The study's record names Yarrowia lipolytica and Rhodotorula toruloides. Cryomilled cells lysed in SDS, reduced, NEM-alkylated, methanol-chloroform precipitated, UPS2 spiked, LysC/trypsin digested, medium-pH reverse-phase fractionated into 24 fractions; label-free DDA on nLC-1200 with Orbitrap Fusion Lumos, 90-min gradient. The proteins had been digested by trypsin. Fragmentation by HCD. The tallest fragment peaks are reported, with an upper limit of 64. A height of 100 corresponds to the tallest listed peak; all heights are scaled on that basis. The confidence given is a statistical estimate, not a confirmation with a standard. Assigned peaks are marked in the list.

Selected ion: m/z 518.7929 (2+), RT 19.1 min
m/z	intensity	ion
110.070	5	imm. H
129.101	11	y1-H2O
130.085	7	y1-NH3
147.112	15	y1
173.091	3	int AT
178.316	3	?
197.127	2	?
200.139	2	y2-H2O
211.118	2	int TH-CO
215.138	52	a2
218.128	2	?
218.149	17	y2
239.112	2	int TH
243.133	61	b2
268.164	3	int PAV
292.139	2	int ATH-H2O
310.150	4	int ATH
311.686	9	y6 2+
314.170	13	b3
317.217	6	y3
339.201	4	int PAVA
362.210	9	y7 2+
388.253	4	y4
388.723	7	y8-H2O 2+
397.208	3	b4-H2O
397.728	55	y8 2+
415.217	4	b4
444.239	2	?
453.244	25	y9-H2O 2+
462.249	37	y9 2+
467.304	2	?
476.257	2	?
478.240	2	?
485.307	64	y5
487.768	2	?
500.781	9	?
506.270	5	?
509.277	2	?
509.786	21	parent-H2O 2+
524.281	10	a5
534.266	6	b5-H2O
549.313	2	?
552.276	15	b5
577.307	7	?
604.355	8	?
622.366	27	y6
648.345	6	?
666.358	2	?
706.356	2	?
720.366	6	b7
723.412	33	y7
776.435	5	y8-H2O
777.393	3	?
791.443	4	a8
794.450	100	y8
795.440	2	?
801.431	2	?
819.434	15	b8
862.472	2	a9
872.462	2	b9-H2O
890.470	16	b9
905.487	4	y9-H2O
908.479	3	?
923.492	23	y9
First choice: LEATHPAVAK, firm, 99%
Modified residues: none
Molecular formula: C46H77N13O14
Monoisotopic mass: 1035.5713 Da
Precursor mass error: -0.0 ppm
Neutral mass: 1035.571 Da
Order taken from the database: none